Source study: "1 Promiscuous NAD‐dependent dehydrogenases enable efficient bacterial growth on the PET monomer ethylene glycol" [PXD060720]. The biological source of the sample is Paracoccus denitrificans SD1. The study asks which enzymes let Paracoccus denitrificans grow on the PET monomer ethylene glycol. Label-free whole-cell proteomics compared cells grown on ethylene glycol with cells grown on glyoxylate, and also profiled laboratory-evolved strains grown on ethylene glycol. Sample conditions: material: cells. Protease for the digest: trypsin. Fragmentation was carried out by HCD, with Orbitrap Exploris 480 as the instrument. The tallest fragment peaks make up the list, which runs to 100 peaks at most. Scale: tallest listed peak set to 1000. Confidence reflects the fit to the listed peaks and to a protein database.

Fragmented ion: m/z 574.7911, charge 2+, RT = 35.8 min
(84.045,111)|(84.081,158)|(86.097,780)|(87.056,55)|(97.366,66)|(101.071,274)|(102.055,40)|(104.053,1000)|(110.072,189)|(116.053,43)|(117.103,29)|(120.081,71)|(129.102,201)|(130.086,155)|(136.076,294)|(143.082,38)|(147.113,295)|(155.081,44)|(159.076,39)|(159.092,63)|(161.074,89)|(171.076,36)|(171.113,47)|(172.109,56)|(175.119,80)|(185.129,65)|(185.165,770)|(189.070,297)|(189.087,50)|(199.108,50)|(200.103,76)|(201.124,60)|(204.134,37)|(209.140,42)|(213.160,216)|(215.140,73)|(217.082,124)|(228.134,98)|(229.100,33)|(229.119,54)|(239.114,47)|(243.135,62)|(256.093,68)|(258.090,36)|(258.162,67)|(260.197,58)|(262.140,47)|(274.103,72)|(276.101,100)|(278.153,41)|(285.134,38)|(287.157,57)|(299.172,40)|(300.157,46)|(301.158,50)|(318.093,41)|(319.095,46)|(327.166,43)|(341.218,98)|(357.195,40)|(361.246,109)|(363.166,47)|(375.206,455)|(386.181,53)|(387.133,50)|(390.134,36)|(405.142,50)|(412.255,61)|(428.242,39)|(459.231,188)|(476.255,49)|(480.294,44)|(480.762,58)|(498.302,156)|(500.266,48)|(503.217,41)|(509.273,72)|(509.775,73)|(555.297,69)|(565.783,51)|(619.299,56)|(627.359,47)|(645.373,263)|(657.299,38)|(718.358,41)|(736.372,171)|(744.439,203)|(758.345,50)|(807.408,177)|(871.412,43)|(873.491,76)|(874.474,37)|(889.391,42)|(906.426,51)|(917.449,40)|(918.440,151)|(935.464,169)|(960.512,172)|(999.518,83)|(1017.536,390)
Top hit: MGSEVFHTLK, almost certain
Calculated monoisotopic mass: 1147.5696 Da
Precursor error: -1.7 ppm
Matched intensity: 55%
Bonds covered: 9 of 9
Species: Paracoccus denitrificans
Measured neutral mass: 1147.568 Da
Annotation: 84.05 imm(E-18); 84.08 imm(K-17); 86.10 imm(L/I); 102.06 imm(E); 104.05 imm(M); 110.07 imm(H); 120.08 imm(F); 129.10 y1-18; 130.09 y1-17; 147.11 y1; 161.07 a2; 189.07 b2; 189.09 int SE-28; 201.12 int EV-28; 215.14 int TL; 217.08 int SE; 229.12 int EV; 239.11 int HT; 256.09 int GSE-18; 258.09 b3-18; 260.20 y2; 274.10 int GSE; 276.10 b3; 285.13 int FH; 361.25 y3; 386.18 int FHT; 387.13 b4-18; 405.14 b4; 428.24 y7-18^2; 480.29 y4-18; 480.76 y8^2; 498.30 y4; 500.27 y9-18^2; 509.27 y9^2; 509.78 y9^2 isotope; 565.78 precursor-18^2; 627.36 y5-18; 645.37 y5; 744.44 y6; 873.49 y7; 889.39 b8; 960.51 y8; 999.52 y9-18; 1017.54 y9
Further peaks fit a co-eluting peptide: LVQAYPTPMK [z=2] - 213.16 b2; 278.15 y2; 341.22 b3; 375.21 y3; 412.26 b4; 476.26 y4; 736.37 y6; 807.41 y7; 935.46 y8